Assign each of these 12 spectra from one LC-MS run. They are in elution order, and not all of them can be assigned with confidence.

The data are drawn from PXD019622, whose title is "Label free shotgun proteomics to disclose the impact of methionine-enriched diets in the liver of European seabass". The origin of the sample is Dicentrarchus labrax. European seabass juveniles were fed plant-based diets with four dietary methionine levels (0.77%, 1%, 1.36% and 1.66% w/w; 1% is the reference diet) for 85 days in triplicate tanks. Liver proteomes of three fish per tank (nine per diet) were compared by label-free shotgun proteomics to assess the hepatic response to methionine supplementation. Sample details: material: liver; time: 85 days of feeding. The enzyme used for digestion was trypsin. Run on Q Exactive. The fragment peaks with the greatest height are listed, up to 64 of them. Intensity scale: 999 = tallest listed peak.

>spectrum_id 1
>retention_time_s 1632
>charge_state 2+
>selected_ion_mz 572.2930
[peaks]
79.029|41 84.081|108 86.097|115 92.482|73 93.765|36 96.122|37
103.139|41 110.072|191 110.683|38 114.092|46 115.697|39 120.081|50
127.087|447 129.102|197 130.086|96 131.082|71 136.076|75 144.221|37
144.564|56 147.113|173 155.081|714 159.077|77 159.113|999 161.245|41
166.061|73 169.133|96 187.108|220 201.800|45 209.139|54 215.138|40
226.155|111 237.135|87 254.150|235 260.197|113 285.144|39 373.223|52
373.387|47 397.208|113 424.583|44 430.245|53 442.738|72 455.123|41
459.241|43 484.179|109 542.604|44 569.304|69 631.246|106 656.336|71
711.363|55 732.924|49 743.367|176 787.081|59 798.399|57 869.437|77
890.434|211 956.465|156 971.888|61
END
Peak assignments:
147.11 → y1 +K
397.21 → y3 +SY
711.36 → y6 +NSI
798.40 → y7 +S
869.44 → y8 +A
956.47 → y9 +S
187.11 → b2 +SV
129.10 → y1-H2O
130.09 → y1-NH3
159.11 → a2
84.08 → K-NH3 immonium
86.10 → L/I immonium
136.08 → Y immonium
Proposed sequence: SVSASNSISYK picked at isotope +1 (prob. 90%)
Bonds covered: 6 of 10

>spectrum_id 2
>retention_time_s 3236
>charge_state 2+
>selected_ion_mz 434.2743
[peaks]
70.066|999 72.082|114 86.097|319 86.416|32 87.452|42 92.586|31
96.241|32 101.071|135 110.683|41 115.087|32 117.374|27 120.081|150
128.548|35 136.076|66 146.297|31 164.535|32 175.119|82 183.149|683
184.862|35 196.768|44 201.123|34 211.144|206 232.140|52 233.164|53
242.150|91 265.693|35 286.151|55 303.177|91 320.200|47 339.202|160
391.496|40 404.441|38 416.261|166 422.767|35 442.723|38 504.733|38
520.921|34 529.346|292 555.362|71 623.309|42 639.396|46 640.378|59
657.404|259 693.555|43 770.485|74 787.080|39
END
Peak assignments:
175.12 → y1 +R
232.14 → y2 +G
303.18 → y3 +A
416.26 → y4 +I
529.35 → y5 +L
657.40 → y6 +Q
770.49 → y7 +L
211.14 → b2 +PL
339.20 → b3 +Q
286.15 → y3-NH3
640.38 → y6-NH3
183.15 → a2
242.15 → internal-LQ
70.07 → P immonium
86.10 → L/I immonium
101.07 → Q immonium
Proposed sequence: PLQLIAGR (prob. 99%)
Bonds covered: 7 of 7

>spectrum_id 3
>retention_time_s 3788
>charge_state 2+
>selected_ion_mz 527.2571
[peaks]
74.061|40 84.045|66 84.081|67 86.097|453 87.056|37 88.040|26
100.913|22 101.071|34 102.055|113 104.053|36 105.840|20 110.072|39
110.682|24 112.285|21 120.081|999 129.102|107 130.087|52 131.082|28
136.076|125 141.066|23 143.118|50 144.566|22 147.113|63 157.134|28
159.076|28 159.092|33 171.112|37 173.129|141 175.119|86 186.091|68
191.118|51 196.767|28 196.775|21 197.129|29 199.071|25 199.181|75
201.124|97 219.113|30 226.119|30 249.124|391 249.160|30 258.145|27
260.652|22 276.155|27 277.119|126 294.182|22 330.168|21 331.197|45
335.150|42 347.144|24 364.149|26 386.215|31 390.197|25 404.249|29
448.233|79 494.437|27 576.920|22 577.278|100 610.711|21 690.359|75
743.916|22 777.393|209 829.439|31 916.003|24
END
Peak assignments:
175.12 → y1 +R
335.15 → y2 +C(cam)
448.23 → y3 +L
577.28 → y4 +E
690.36 → y5 +L
777.39 → y6 +S
277.12 → b2 +FE
364.15 → b3 +S
249.12 → a2
173.13 → internal-SL-CO
201.12 → internal-SL
330.17 → internal-ESL
84.05 → E-H2O immonium
86.10 → L/I immonium
102.06 → E immonium
120.08 → F immonium
Proposed sequence: FESLELC(cam)R (prob. 99%)
Bonds covered: 6 of 7

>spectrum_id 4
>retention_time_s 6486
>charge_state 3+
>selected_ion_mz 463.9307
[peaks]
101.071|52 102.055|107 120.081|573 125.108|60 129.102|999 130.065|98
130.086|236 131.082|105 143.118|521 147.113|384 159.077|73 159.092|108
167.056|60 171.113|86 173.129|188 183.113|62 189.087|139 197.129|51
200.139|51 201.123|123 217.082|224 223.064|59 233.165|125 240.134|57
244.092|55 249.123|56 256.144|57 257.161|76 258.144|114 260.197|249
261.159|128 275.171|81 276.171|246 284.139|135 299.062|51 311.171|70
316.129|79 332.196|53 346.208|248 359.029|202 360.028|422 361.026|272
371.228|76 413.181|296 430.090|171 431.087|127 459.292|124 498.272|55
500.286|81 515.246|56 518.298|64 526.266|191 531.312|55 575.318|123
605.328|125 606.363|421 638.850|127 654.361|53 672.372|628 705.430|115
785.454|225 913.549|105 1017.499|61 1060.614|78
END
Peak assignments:
147.11 → y1 +K
275.17 → y2 +Q
346.21 → y3 +A
459.29 → y4 +L
606.36 → y5 +F
705.43 → y6 +V
171.11 → b2 +GL
258.14 → b3 +S
129.10 → y1-H2O
130.09 → y1-NH3
257.16 → y2-H2O
240.13 → b3-H2O
311.17 → b4-H2O
143.12 → a2
332.20 → internal-FLA
101.07 → Q immonium
102.06 → E immonium
120.08 → F immonium
Proposed sequence: GLSAENLVFLAQK (prob. 99%)
Bonds covered: 8 of 12
Likely also present: LSEFKLPWEIK, 3+, precursor 463.93. Ions: b2 201.12, y2 260.20, y4 575.32, b5 605.33, y5 672.37, y6 785.45, y7 913.55, y8 1060.61

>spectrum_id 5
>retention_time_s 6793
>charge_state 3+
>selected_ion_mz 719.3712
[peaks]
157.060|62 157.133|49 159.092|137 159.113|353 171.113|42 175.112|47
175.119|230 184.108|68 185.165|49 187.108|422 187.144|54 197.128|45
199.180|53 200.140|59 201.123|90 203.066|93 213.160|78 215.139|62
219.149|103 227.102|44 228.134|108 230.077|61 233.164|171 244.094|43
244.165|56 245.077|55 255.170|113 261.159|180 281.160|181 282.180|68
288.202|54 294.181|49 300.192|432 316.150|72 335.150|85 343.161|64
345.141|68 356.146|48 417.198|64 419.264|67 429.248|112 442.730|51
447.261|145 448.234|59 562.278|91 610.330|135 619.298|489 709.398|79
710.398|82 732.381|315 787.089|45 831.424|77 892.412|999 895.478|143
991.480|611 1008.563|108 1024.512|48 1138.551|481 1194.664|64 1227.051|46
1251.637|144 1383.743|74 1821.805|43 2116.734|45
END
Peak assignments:
175.12 → y1 +R
335.15 → y2 +C(cam)
448.23 → y3 +I
562.28 → y4 +N
619.30 → y5 +G
732.38 → y6 +L
892.41 → y7 +C(cam)
991.48 → y8 +V
1138.55 → y9 +F
1251.64 → y10 +L
159.11 → internal-SV-CO
171.11 → internal-LG
185.17 → internal-VL-CO
187.11 → internal-SV
200.14 → internal-NI-CO
213.16 → internal-VL
228.13 → internal-NI
233.16 → internal-LF-CO
261.16 → internal-LF
282.18 → internal-SVL-H2O
300.19 → internal-SVL
447.26 → internal-SVLF
Proposed sequence: MATAGRKSVLFVC(cam)LGNIC(cam)R picked at isotope +3 (prob. 90%)
Bonds covered: 10 of 18

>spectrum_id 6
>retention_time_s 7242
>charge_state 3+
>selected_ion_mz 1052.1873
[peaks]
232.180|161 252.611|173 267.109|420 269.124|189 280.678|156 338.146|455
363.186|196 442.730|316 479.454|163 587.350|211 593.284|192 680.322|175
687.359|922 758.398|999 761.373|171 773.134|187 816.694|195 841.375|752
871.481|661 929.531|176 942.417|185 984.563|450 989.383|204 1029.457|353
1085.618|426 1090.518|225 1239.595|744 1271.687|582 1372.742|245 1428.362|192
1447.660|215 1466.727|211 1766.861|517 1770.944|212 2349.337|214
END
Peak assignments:
363.19 → y3 +SEK
841.38 → y7
942.42 → y8 +T
1029.46 → y9 +S
1239.60 → y11 +PL
1466.73 → y13 +IN
1090.52 → b10
269.12 → internal-GPN
Proposed sequence: YGGNLIHTYAGPNMVVINPLSTPSMYSEK picked at isotope +1 (prob. 85%); else YGGNLIHTYAGPN(deam)MVVINPLSTPSMYSEK (prob. 5%)
The 1 Da shift has two readings: isotope or deamidation.
Bonds covered: 7 of 28

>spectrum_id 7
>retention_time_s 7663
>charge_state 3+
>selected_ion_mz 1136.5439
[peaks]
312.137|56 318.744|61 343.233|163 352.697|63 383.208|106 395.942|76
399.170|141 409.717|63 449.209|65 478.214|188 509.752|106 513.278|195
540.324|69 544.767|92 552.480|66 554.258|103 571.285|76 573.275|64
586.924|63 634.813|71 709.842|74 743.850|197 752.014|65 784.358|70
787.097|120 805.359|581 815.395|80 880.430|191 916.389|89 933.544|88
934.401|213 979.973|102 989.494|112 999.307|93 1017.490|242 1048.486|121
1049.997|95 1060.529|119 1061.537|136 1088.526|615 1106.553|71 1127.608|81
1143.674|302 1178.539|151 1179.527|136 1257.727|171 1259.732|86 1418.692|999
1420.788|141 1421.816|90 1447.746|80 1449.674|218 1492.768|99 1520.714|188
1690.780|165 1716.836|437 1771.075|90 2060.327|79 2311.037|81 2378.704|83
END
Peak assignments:
478.21 → y4
805.36 → y7 +PTE
934.40 → y8 +E
1449.67 → y13
1520.71 → y14 +A
1716.84 → y16 +PV
513.28 → b4
880.43 → b7 +YGF
1017.49 → b8 +H
1088.53 → b9 +A
544.77 → b9++
1690.78 → b14
916.39 → y8-H2O
634.81 → b11-H2O++
743.85 → b13-H2O++
1050.00 → b19-NH3++
989.49 → a8
1060.53 → a9
383.21 → internal-WPV
1061.54 → a9 M+1
Proposed sequence: RLQDYGFHAPTMSWPVAGTLMIEPTESEDK picked at isotope +1 (prob. 90%)
Bonds covered: 10 of 29

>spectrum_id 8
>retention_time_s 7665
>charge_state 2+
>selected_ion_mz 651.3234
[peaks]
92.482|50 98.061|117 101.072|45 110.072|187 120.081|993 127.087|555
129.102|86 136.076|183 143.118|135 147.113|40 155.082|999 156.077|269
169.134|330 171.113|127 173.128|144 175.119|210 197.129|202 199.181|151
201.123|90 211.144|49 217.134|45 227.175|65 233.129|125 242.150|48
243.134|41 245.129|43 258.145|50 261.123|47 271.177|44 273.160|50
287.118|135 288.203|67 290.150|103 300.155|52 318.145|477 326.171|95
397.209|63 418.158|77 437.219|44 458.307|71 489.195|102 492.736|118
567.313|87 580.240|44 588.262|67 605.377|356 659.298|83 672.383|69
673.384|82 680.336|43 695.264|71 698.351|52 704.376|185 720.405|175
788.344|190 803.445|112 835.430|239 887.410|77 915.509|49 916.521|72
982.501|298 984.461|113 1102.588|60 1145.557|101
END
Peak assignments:
156.08 → y1 +H
287.12 → y2 +M
418.16 → y3 +M
489.20 → y4 +A
588.26 → y5 +V
659.30 → y6 +A
788.34 → y7 +E
887.41 → y8 +V
984.46 → y9 +P
492.74 → y9++
171.11 → b2 +GL
143.12 → a2
242.15 → internal-AVA
300.16 → internal-VEA
326.17 → internal-PVE
397.21 → internal-PVEA
567.31 → internal-PVEAVA
110.07 → H immonium
120.08 → F immonium
Proposed sequence: GLFPVEAVAMMH (prob. 99%)
Bonds covered: 10 of 11

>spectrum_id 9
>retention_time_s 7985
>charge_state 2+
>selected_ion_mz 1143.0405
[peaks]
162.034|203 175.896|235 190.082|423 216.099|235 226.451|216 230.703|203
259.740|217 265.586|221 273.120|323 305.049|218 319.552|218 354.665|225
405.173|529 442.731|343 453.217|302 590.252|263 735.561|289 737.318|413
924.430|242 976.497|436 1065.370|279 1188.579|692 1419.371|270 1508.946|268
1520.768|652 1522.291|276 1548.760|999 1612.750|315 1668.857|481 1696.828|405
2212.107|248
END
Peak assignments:
190.08 → y2 +GN
405.17 → y5 +SGA
590.25 → y7 +GQ
737.32 → y8 +F
1612.75 → y15
976.50 → b9
1188.58 → b11 +PD
1548.76 → b14 +NFV
1520.77 → a14
216.10 → internal-SGA
273.12 → internal-GQS
Proposed sequence: SGPFGQVFRPDNFVFGQSGAGN (prob. 90%)
Bonds covered: 7 of 21

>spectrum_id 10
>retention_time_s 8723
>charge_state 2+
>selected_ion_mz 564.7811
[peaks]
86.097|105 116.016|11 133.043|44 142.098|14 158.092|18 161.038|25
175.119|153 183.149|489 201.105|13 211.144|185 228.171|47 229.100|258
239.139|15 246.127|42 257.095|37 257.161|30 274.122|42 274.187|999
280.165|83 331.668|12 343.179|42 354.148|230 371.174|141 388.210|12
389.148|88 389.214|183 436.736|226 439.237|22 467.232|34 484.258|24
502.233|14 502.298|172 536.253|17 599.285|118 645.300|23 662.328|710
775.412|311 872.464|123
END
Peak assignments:
175.12 → y1 +R
274.19 → y2 +V
389.21 → y3 +D
502.30 → y4 +I
662.33 → y5 +C(cam)
331.67 → y5++
775.41 → y6 +L
388.21 → y6++
872.46 → y7 +P
436.74 → y7++
257.10 → b2 +C(pyrocam)L
354.15 → b3 +P
467.23 → b4 +L
158.09 → y1-NH3
257.16 → y2-NH3
645.30 → y5-NH3
116.02 → a1
229.10 → a2
439.24 → a4
183.15 → internal-LP-CO
211.14 → internal-LP
246.13 → internal-LC(cam)-CO
274.12 → internal-LC(cam)
371.17 → internal-PLC(cam)
389.15 → internal-C(cam)ID
484.26 → internal-LPLC(cam)
502.23 → internal-LC(cam)ID
599.29 → internal-PLC(cam)ID
86.10 → L/I immonium
133.04 → C(cam) immonium
Proposed sequence: C(pyrocam)LPLC(cam)IDVR (prob. 75%)

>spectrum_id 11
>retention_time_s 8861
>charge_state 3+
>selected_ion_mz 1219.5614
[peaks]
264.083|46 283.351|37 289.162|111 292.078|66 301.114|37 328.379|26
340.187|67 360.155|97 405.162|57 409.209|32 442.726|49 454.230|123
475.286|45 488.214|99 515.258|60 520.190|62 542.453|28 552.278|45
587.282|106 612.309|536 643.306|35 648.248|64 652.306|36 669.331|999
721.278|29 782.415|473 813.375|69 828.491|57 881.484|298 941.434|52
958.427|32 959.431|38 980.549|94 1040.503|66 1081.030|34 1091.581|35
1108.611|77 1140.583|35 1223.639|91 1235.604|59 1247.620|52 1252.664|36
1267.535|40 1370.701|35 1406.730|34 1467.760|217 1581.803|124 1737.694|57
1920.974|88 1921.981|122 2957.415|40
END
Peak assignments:
289.16 → y2 +NR
515.26 → y4 +PE
612.31 → y5 +P
669.33 → y6 +G
782.42 → y7 +L
881.48 → y8 +V
980.55 → y9 +V
1108.61 → y10 +Q
1223.64 → y11 +D
1370.70 → y12 +F
1467.76 → y13 +P
1581.80 → y14 +N
1920.97 → y17 +PLE
292.08 → b2 +C(cam)M
405.16 → b3 +L
520.19 → b4 +D
648.25 → b5 +Q
652.31 → y6-NH3
1091.58 → y10-NH3
264.08 → a2
301.11 → internal-N(deam)GQ
340.19 → internal-EPL
360.16 → internal-PFD
454.23 → internal-PLEN
488.21 → internal-MLDQ
587.28 → internal-PFDQV
1921.98 → y17 M+1
Proposed sequence: C(cam)MLDQMTN(deam)GQLQWEPLENPFDQVVLGPPENR (prob. 80%)

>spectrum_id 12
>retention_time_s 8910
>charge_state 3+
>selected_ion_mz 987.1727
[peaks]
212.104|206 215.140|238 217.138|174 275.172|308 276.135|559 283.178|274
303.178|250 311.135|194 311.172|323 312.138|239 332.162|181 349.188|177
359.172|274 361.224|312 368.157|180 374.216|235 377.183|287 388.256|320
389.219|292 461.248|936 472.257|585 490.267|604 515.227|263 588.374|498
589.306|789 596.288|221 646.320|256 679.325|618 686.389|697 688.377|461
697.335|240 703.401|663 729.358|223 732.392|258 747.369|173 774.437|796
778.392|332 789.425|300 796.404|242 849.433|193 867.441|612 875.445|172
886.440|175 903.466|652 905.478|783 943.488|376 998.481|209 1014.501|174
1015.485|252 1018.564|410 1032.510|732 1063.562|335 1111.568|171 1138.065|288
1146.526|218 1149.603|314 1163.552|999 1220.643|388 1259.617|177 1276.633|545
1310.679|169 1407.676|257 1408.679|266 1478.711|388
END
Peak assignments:
275.17 → y3 +GAK
388.26 → y4 +L
588.37 → y6 +TV
703.40 → y7 +N(deam)
774.44 → y8 +A
905.48 → y9 +M
1018.56 → y10 +L
1149.60 → y11 +M
1220.64 → y12 +A
646.32 → b6
747.37 → b7 +T
943.49 → b9 +PV
1310.68 → b14
311.14 → b3-H2O
368.16 → b4-H2O
515.23 → b5-H2O
729.36 → b7-H2O
212.10 → internal-PGG
276.14 → internal-AGF
311.17 → internal-VPGG
332.16 → internal-MTV
389.22 → internal-AGFI
Proposed sequence: EQAGFITPVPGGVGPMTVAMLMAN(deam)TVLGAK picked at isotope +1 (prob. 90%)
Bonds covered: 13 of 29